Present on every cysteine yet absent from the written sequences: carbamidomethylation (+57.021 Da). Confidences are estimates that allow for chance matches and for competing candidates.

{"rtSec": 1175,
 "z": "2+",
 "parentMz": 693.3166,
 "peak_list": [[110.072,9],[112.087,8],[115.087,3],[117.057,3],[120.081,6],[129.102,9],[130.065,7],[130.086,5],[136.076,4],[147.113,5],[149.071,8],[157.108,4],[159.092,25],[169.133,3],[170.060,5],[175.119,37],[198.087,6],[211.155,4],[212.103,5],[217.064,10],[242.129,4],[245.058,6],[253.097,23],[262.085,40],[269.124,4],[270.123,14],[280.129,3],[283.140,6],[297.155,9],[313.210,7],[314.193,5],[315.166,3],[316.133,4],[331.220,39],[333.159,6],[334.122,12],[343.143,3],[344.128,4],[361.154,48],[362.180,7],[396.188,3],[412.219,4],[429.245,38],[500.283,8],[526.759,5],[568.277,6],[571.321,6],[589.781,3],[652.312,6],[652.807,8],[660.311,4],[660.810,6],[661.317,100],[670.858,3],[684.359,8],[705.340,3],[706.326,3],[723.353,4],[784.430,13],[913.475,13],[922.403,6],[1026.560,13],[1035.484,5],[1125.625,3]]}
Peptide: WM(ox)ISEGYGDRR (0.90)
Calculated mass: 1384.6194 Da | Bond coverage: 4 of 10 | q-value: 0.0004 | Stretches of unproven order: W1-M2, I3-E5, G6-D9
Peak assignments: parent-CH4SO++ = 661.32, y2 = 331.22, y1 = 175.12, Imm-W = 159.09, b2-CH4SO = 270.12, b2 = 334.12, Imm-R-NH3 = 112.09, y2-H2O = 313.21, y6++ = 362.18, y8-NH3 = 922.40, y9++ = 526.76, y2-NH3 = 314.19, y9-NH3 = 1035.48, Imm-Y = 136.08, y6 = 723.35, y1-H2O = 157.11, y6-NH3 = 706.33, y6-H2O = 705.34
Probable co-eluting peptide: M(ox)NVIEGGVAAPNAK, charge 2, m/z 693.86; its peaks: y1 = 147.11, b2 = 262.09, b3 = 361.15, y4 = 429.25, y5 = 500.28, y6 = 571.32, y9 = 784.43, y10 = 913.48, y11 = 1026.56, y12 = 1125.63

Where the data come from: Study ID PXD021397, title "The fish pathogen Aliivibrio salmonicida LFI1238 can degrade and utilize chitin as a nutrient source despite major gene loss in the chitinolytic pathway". The origin of the sample is Aliivibrio salmonicida LFI1238. Digestion: trypsin. Spectra were acquired by HCD fragmentation; the instrument was Q Exactive.